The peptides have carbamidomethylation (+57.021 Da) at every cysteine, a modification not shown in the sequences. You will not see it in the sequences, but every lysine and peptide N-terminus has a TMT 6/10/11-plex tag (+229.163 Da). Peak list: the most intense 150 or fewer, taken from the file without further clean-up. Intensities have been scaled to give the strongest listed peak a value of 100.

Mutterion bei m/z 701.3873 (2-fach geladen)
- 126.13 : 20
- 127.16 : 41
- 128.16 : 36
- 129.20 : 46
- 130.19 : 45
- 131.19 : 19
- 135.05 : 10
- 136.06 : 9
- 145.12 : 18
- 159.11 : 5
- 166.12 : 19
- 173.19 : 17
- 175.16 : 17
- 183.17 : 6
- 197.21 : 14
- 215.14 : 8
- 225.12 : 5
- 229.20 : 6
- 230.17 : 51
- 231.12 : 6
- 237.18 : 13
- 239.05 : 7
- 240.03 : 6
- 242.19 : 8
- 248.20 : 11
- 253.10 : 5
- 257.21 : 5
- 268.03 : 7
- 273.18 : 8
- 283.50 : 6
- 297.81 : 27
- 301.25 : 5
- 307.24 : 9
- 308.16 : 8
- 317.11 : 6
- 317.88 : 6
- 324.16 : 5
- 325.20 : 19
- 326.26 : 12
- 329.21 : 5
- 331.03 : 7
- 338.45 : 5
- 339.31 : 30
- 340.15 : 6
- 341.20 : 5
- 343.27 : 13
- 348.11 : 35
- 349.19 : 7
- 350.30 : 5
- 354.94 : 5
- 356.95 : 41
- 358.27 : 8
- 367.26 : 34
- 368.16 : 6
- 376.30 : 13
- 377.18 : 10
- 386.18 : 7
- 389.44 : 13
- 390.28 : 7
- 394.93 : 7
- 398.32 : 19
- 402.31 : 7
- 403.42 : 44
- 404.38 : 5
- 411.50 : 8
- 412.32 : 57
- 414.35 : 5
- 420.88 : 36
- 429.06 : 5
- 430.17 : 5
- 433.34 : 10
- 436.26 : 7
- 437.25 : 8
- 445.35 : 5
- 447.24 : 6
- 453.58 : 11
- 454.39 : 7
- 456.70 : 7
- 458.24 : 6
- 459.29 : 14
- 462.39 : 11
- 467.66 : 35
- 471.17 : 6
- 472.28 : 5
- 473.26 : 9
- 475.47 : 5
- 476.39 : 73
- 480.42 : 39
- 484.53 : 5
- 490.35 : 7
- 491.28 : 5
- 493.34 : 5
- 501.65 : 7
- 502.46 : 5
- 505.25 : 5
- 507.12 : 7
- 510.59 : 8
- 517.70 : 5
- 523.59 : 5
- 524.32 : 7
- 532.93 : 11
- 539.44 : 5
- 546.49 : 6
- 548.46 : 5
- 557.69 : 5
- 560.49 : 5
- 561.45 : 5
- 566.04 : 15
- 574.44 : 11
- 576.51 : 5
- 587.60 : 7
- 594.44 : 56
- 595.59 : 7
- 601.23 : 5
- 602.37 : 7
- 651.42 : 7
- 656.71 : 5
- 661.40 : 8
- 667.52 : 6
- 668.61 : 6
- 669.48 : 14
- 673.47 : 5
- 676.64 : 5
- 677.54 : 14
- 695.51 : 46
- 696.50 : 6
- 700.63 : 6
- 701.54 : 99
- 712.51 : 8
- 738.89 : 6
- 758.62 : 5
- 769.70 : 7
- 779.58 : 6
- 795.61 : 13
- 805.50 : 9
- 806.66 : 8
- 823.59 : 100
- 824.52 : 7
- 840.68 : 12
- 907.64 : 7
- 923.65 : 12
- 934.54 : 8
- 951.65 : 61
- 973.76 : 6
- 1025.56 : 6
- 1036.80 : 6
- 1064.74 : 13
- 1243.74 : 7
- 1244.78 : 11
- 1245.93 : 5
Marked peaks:
166.12 → y1 +F
237.18 → y2 +A
367.26 → b1 +H
480.42 → b2 +L
594.44 → b3 +N
695.51 → b4 +T
823.59 → b5 +Q
412.32 → b5++
951.65 → b6 +Q
476.39 → b6++
1064.74 → b7 +L
532.93 → b7++
433.34 → y4-H2O
462.39 → b2-H2O
576.51 → b3-H2O
677.54 → b4-H2O
805.50 → b5-H2O
934.54 → b6-NH3
339.31 → a1
667.52 → a4
923.65 → a6
368.16 → b1 iso1
595.59 → b3 iso1
696.50 → b4 iso1
824.52 → b5 iso1
Possible sequences:
  HLNTQQLTAF, probability 0.99
Mods: only the fixed ones; Monoisotopic mass: 1400.7615 Da; Precursor mass error: -1.0 ppm; Intensity explained: 32%; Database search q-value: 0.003; From protein: Exosome complex component 10 (EXOSC10, Q01780); Stretches of unproven order: none

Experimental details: The material is from Homo sapiens. Peptides were generated by digestion with trypsin. Instrument and fragmentation method: Orbitrap Fusion, HCD. Fragment masses are of low resolution, good to about 0.5 m/z.